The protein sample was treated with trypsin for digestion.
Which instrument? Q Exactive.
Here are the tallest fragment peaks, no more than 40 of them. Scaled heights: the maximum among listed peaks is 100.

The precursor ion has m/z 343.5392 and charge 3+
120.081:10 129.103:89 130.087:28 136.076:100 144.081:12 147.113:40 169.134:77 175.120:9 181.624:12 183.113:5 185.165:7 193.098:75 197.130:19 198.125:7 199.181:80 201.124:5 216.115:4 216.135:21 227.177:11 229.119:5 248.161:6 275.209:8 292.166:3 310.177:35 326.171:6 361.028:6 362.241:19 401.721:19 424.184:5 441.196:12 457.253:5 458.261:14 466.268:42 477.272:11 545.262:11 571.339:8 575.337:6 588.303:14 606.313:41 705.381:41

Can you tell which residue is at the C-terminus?
Lysine, i.e. K.

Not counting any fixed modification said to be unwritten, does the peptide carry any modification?
No modification to report.

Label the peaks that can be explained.
y1 at 147.113, y2 at 275.209, y3 at 362.241, y3++ at 181.624, y4 at 477.272, y5 at 606.313, y6 at 705.381, y7++ at 401.721, y8++ at 458.261, b2 at 227.177, y1-H2O at 129.103, y1-NH3 at 130.087, y5-H2O at 588.303, a2 at 199.181, internal-PVE at 326.171

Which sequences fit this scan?
IIPVEDSKK 99%

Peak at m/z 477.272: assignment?
m/z 477.272 is assigned as y4, that is, the last 4 residues (DSKK), charge 1+.

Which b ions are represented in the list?
b2.